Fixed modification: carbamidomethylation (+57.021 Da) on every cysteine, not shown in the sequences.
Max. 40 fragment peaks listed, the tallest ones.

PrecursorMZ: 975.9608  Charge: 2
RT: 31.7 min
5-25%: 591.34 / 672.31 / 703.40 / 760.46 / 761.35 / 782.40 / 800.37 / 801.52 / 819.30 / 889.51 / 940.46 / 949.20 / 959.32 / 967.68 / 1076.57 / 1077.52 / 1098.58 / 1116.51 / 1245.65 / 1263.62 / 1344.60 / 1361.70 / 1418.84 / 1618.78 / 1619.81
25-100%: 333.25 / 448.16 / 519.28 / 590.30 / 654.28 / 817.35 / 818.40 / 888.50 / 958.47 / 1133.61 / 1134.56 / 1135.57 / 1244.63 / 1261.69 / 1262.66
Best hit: AGSSSGSGVQGTSAGGLAADASR
Conf.: almost certain
Mods: none | Calculated monoisotopic mass: 1949.9039 Da | Error: +1.6 ppm | Bonds covered: 12 of 22 | From protein: Filaggrin (Flg, A0A0A6YXG4) | Position in protein: 153-175 | Residues the ladder does not order: G2-V9, T12-S13, A21-R23
Interpreted peaks:
ion	m/z
y3	333.25
y4	448.16
y5	519.28
y6	590.30
b9-H2O	672.31
y7	703.40
y8	760.46
y8 13C	761.35
b10-H2O	800.37
y9	817.35
y10	888.50
y10 13C	889.51
y22++	940.46
b12-H2O or y11-NH3	958.47
y12	1076.57
y12 13C	1077.52
b14-H2O	1116.51
y13	1133.61
y14-NH3	1244.63
y14-NH3 13C	1245.65
y14	1261.69
y14 13C	1262.66
b17-NH3	1344.60
b17	1361.70
b20	1618.78
b20 13C	1619.81

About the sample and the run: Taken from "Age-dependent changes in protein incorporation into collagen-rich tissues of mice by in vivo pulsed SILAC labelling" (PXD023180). Sample species: Mus musculus. Conditions of this sample: treatment: pulsed SILAC heavy lysine diet. Proteins were proteolysed with trypsin. Fragmentation | CID. The fragment scans are low resolution (about ±0.5 m/z).